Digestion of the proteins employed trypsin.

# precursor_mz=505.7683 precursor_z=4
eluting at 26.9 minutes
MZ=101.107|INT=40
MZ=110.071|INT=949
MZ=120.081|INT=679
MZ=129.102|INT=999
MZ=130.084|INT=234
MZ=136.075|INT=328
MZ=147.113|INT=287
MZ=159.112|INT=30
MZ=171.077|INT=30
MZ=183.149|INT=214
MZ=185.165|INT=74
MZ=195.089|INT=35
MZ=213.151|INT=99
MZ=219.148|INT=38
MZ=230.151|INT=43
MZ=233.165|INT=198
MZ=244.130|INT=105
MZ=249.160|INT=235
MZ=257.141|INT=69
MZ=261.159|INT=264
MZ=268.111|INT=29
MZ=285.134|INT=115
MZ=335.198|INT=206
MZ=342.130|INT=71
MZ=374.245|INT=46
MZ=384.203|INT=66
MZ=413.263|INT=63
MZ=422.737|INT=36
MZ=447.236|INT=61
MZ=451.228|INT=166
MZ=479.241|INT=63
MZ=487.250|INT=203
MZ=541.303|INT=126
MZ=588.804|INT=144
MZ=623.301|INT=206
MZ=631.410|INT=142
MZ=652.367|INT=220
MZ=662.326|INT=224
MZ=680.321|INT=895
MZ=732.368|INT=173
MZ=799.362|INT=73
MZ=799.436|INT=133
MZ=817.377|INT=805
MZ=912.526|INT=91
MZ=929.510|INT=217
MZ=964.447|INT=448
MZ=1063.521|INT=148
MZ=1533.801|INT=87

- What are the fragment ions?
  a1 = 101.107; H immonium = 110.071; F immonium = 120.081; y1-H2O = 129.102; y1-NH3 = 130.084; y1 = 147.113; b3-H2O^2 = 171.077; internal-HG = 195.089; y2-H2O = 230.151; internal-LF-CO = 233.165; b2 = 244.130; internal-FH-CO = 257.141; internal-LF = 261.159; internal-FH = 285.134; y3 = 335.198; b3-NH3 = 342.130; internal-LFL = 374.245; internal-VFH = 384.203; b7^2 = 422.737; y5 = 479.241; b4 = 487.250; y12^2 = 588.804; y7 = 623.301; y13^2 = 662.326; y8 = 680.321; y9-H2O = 799.362; y9 = 817.377; y10 = 964.447; y11 = 1063.521; y15 = 1533.801

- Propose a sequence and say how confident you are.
  KDDKPLFLVFHGGSGSSTK
Probability: 0.99

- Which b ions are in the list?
  b2, b4 and b7.

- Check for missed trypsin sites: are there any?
  The count is 1, after K1.

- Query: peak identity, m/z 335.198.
  The peak at m/z 335.198 belongs to y3, i.e. the last 3 residues (STK), charge 1+.